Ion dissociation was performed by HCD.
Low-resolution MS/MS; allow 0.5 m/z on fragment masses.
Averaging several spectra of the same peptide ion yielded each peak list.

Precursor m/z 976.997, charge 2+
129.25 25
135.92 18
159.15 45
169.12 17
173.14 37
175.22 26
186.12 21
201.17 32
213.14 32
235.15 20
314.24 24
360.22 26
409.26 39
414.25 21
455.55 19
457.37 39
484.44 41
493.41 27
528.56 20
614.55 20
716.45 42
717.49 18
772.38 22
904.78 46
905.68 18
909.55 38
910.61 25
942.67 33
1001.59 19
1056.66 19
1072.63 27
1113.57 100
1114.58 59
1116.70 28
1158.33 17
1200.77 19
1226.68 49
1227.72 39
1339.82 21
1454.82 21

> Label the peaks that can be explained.
y9+ = 1113.57, y9+ 13C = 1114.58, y10+ = 1226.68, y3+ = 409.26, y10+ 13C = 1227.72, y7+ = 909.55, a2+ = 173.14, b2+ = 201.17, y1+ = 175.22, y7+ 13C = 910.61, b3+ = 314.24, y6+ = 772.38, y12+ = 1454.82, y11+ = 1339.82, y8+ = 1056.66

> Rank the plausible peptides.
SLLNADLIGFHTFDYAR
Chance of being right: 0.99

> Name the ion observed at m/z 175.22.
It is y1+ at m/z 175.22: the last residue (R), charge 1+.

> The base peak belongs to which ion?
m/z 1113.57 = y9+; the last 9 residues (GFHTFDYAR), charge 1+.

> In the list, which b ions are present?
b2 and b3.